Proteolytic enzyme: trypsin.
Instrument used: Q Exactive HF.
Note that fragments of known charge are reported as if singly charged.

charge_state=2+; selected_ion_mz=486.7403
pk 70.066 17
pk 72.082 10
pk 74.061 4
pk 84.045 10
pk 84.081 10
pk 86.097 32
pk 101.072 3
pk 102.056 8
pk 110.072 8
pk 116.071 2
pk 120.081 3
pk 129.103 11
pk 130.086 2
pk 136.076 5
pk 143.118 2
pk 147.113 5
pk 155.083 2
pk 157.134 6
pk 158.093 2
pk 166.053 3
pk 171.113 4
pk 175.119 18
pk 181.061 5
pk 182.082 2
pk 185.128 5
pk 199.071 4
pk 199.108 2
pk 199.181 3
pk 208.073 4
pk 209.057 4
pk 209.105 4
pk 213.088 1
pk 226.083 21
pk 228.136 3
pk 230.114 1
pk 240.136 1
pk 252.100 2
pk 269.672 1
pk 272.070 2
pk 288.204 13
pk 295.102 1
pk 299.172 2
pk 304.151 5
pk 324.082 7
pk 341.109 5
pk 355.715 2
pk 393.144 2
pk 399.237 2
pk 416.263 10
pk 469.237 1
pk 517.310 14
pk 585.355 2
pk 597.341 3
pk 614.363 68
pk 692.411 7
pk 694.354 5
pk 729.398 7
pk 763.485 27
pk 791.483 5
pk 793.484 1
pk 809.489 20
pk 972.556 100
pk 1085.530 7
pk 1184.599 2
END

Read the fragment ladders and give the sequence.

The precursor sits at m/z 486.7403 with charge 2+, so the neutral mass is 971.466 Da.

y-ion ladder, read starting at the C-terminus, from H2O plus a proton (19.018):
y1 175.119: +156.101 = R
y2 288.204: +113.085 = L/I
y3 416.263: +128.059 = Q
y4 517.310: +101.047 = T
y5 614.363: +97.053 = P
From the last y ion to the intact peptide (MH+): 358.11 = an unread stretch

These singly charged ions give only part of the sequence: [358.11 Da]PTQLR. Read L as L or I.

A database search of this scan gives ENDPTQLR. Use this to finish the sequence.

358.11: END, 358.112 by calculation
Calculated mass 971.467 Da; observed 971.466 Da.

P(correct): 99%
Fragment ions: y1 at 175.119, y2 at 288.204, y3 at 416.263, y4 at 517.310, y5 at 614.363, y1-NH3 at 158.093, y3-NH3 at 399.237, y5-NH3 at 597.341, y5-NH3 2+ at 299.172, b2-H2O at 226.083, b3-H2O at 341.109, a1 at 102.056, internal PT-CO at 171.113, internal PT at 199.108, internal DP at 213.088, internal TQ at 230.114, immonium P at 70.066, immonium T at 74.061, immonium E-H2O at 84.045, immonium L/I at 86.097, immonium Q at 101.072